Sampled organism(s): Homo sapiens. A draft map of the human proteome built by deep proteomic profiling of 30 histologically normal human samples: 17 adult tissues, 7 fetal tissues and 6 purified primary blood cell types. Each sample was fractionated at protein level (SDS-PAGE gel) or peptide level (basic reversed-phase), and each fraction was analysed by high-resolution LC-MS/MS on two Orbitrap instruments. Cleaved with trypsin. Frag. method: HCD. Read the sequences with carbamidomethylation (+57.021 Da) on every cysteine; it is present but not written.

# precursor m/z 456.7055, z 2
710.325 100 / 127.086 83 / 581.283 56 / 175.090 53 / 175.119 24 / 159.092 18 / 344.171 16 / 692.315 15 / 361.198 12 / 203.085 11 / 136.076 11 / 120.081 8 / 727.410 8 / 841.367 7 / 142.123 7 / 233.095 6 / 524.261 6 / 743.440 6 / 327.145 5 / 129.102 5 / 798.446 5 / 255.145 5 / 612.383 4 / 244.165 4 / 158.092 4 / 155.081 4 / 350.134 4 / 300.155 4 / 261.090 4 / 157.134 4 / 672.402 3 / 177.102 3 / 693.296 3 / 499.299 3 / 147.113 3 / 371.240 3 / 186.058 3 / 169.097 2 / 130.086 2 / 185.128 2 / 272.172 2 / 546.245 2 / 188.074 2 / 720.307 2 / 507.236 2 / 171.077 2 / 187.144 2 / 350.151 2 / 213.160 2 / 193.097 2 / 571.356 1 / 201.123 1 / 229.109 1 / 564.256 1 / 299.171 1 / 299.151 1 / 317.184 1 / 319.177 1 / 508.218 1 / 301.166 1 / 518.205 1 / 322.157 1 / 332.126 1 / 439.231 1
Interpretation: AMEGYWR (confident)
Formula: C41H57N11O11S | Bond coverage: 6 of 6 | From protein: Plasma membrane ascorbate-dependent reductase CYBRD1 (CYBRD1, Q53TN4) | Organism: Homo sapiens | Precursor neutral mass: 911.396 Da | Order not shown by the fragments: none
Interpreted peaks: {"136.076": "Y immonium", "158.092": "y1-NH3+", "159.092": "W immonium", "175.090": "a2+", "175.119": "y1+", "203.085": "b2+", "233.095": "int ME-CO", "261.090": "int ME", "322.157": "int YW-CO", "332.126": "b3+", "344.171": "y2-NH3+", "350.134": "int EGY", "350.151": "int YW", "361.198": "y2+", "507.236": "y3-NH3+", "524.261": "y3+", "564.256": "y4-NH3+", "581.283": "y4+", "692.315": "y5-H2O+", "693.296": "y5-NH3+", "710.325": "y5+", "841.367": "y6+"}